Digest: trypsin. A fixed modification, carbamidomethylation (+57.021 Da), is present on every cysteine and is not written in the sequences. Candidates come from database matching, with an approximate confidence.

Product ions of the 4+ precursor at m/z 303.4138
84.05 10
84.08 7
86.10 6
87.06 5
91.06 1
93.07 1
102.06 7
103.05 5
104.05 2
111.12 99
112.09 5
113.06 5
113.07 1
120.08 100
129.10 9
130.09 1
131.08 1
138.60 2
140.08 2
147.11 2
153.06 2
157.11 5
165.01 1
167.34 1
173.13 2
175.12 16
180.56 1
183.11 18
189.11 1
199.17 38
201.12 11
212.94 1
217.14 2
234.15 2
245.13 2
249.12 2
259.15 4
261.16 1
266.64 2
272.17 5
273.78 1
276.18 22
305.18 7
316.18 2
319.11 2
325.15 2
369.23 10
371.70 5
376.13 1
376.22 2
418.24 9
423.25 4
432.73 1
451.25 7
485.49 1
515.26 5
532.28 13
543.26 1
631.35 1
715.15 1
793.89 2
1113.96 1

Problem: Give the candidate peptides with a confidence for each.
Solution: RFFEVNDKR
Conf.: very high
Alternative assignments: nothing close

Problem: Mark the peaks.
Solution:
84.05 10 Imm-E-H2O
84.08 7 Imm-K-NH3
86.10 6 none
87.06 5 Imm-N
91.06 1 none
93.07 1 none
102.06 7 Imm-E
103.05 5 none
104.05 2 none
111.12 99 none
112.09 5 Imm-R-NH3
113.06 5 none
113.07 1 none
120.08 100 Imm-F
129.10 9 none
130.09 1 none
131.08 1 none
138.60 2 none
140.08 2 none
147.11 2 none
153.06 2 none
157.11 5 y1-H2O
165.01 1 none
167.34 1 none
173.13 2 none
175.12 16 y1
180.56 1 none
183.11 18 none
189.11 1 none
199.17 38 none
201.12 11 none
212.94 1 none
217.14 2 none
234.15 2 none
245.13 2 none
249.12 2 none
259.15 4 none
261.16 1 none
266.64 2 y4 2+
272.17 5 none
273.78 1 none
276.18 22 a2
305.18 7 none
316.18 2 y5 2+
319.11 2 none
325.15 2 none
369.23 10 none
371.70 5 y6-H2O 2+
376.13 1 none
376.22 2 none
418.24 9 y3
423.25 4 a3
432.73 1 none
451.25 7 b3
485.49 1 none
515.26 5 y4-NH3
532.28 13 y4
543.26 1 none
631.35 1 y5
715.15 1 none
793.89 2 none
1113.96 1 none

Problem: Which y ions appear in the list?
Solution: y1, y3, y4 and y5.